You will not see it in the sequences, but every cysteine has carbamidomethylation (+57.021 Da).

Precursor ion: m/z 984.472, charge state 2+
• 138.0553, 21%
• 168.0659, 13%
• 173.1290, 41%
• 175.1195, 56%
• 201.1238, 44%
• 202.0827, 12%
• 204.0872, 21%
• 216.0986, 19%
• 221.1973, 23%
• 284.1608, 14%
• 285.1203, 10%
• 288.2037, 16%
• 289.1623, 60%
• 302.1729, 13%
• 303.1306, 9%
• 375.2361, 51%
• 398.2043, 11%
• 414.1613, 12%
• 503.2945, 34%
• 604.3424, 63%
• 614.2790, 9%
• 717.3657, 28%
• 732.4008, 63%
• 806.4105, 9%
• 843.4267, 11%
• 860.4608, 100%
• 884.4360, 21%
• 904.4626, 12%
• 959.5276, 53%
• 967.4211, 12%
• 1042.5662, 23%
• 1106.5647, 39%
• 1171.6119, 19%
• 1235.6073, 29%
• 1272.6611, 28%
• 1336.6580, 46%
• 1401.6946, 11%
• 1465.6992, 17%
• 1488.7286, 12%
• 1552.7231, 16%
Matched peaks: y1 = 175.1195, y2 = 288.2037, y3 = 375.2361, y4 = 503.2945, y5 = 604.3424, y6 = 732.4008, y7 = 860.4608, y8 = 959.5276, y9 = 1106.5647, y10 = 1235.6073, y11 = 1336.6580, y12 = 1465.6992, y13 = 1552.7231, b2 = 201.1238, b3 = 302.1729, y7-NH3 = 843.4267, y9-CH4SO = 1042.5662, y10-CH4SO = 1171.6119, y11-CH4SO = 1272.6611, y12-CH4SO = 1401.6946, y13-CH4SO = 1488.7286, b3-H2O = 284.1608, b4-H2O = 398.2043, b6-H2O = 614.2790, a2 = 173.1290, int(NS) = 202.0827, int(TN) = 216.0986, int(TNS-H2O) = 285.1203, int(TNS) = 303.1306
Suggested sequence: SLTNSETEM[Oxidation]VQQTQSLR
Confidence: 99%
Chemical formula: C78H134N24O33S
Monoisotopic mass: 1966.9266 Da
Matched intensity: 79%
Order not fixed by the main ion series: S1-L2

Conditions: Species: Homo sapiens. Recorded for this sample: material: bladder tissue; method: LC-MS/MS, Q Exactive HF. Digestion of the proteins employed trypsin. Fragmentation used: HCD.